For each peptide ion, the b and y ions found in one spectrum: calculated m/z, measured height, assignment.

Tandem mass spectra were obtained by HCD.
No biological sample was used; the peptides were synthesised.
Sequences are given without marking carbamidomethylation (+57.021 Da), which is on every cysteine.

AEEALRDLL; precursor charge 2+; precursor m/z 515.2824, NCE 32
{132.102, 12} = y1; {201.087, 50} = b2; {330.130, 9} = b3; {393.193, 2} = b7²⁺;
{401.167, 3} = b4; {516.314, 17} = y4; {629.398, 27} = y5; {700.435, 52} = y6;
{785.379, 23} = b7; {829.478, 100} = y7; {898.463, 9} = b8; {958.520, 4} = y8

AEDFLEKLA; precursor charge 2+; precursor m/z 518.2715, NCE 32
{201.087, 100} = b2; {203.139, 14} = y2; {316.114, 76} = b3; {331.234, 47} = y3;
{360.718, 3} = y6²⁺; {460.277, 36} = y4; {463.182, 13} = b4; {573.361, 37} = y5;
{576.266, 11} = b5; {705.309, 13} = b6; {720.429, 22} = y6; {835.456, 50} = y7;
{946.488, 11} = b8; {964.499, 6} = y8

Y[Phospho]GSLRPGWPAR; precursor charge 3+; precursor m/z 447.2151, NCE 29
{172.108, 13} = y3²⁺; {175.119, 14} = y1; {246.156, 5} = y2; {301.058, 17} = b2;
{342.185, 10} = y6²⁺; {343.209, 47} = y3; {388.090, 10} = b3; {420.235, 22} = y7²⁺;
{476.777, 29} = y8²⁺; {499.218, 3} = b8²⁺; {520.293, 61} = y9²⁺; {529.288, 5} = y4;
{548.804, 100} = y10²⁺; {586.310, 11} = y5; {657.276, 13} = b5; {683.362, 23} = y6;
{811.350, 11} = b7; {997.429, 2} = b8

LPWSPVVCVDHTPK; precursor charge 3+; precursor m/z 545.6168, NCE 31
{147.113, 4} = y1; {211.144, 15} = b2; {241.640, 6} = y4²⁺; {244.166, 21} = y2;
{299.153, 2} = y5²⁺; {345.213, 10} = y3; {348.687, 4} = y6²⁺; {397.223, 4} = b3;
{428.703, 17} = y7²⁺; {478.237, 17} = y8²⁺; {482.272, 12} = y4; {484.255, 12} = b4;
{527.771, 6} = y9²⁺; {576.298, 100} = y10²⁺; {581.308, 4} = b5; {597.299, 21} = y5;
{619.814, 90} = y11²⁺; {680.377, 21} = b6; {696.367, 23} = y6; {712.853, 54} = y12²⁺;
{761.380, 27} = y13²⁺; {779.445, 6} = b7; {856.398, 46} = y7; {955.467, 29} = y8;
{1054.535, 6} = y9; {1151.588, 21} = y10; {1238.620, 10} = y11

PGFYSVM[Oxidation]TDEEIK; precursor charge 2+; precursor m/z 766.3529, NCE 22
{147.113, 12} = y1; {155.081, 12} = b2; {260.197, 17} = y2; {302.150, 24} = b3;
{389.239, 2} = y3; {465.213, 21} = b4; {518.282, 14} = y4; {534.250, 6} = y9²⁺;
{552.245, 10} = b5; {615.782, 5} = y10²⁺; {633.309, 13} = y5; {651.314, 6} = b6;
{689.316, 11} = y11²⁺; {717.826, 4} = y12²⁺; {734.357, 100} = y6; {798.349, 6} = b7;
{881.392, 22} = y7; {899.397, 2} = b8; {980.461, 18} = y8; {1014.424, 10} = b9;
{1067.493, 44} = y9; {1143.466, 4} = b10; {1230.556, 26} = y10; {1272.509, 21} = b11;
{1377.624, 9} = y11; {1385.593, 16} = b12; {1434.646, 10} = y12